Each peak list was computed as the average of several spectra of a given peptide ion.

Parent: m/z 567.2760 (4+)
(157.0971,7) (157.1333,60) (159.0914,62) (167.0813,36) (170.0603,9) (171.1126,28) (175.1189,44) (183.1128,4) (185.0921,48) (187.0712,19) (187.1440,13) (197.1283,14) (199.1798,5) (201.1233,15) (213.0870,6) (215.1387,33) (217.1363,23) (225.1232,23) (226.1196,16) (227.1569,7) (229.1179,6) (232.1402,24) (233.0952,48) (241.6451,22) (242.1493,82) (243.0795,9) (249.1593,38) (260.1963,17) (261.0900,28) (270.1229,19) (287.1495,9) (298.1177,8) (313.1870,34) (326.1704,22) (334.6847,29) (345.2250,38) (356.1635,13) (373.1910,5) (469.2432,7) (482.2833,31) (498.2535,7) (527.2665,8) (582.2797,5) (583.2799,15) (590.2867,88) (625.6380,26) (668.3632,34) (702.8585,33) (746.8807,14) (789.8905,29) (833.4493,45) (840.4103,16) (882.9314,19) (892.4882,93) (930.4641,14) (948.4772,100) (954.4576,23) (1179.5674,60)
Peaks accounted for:
* 157.0971 = int SP-CO
* 159.0914 = imm(W)
* 167.0813 = int SP-H2O
* 171.1126 = int IG
* 175.1189 = y(1)
* 185.0921 = int SP
* 226.1196 = int PQ
* 232.1402 = y(2)
* 233.0952 = a(2)
* 241.6451 = y(4)++
* 242.1493 = int IQ
* 243.0795 = b(2)-H2O
* 261.0900 = b(2)
* 313.1870 = int SPK
* 326.1704 = y(5)-NH3++
* 334.6847 = y(5)++
* 345.2250 = y(3)
* 356.1635 = b(3)-H2O
* 373.1910 = int MIQ
* 482.2833 = y(4)
* 590.2867 = y(10)++
* 668.3632 = y(5)
* 702.8585 = y(12)++
* 789.8905 = y(14)++
* 840.4103 = y(7)
* 882.9314 = y(15)++
* 954.4576 = y(8)
* 1179.5674 = y(10)
Candidate sequences:
  EMIQWSSPKPQNGDWHIGR, probability 99%
PTMs: none
Chemical formula: C100H148N30O29S
Theoretical neutral mass: 2265.0749 Da
Cleavages seen: 12 of 18

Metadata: Source species: Escherichia coli. Fragmentation mode: HCD.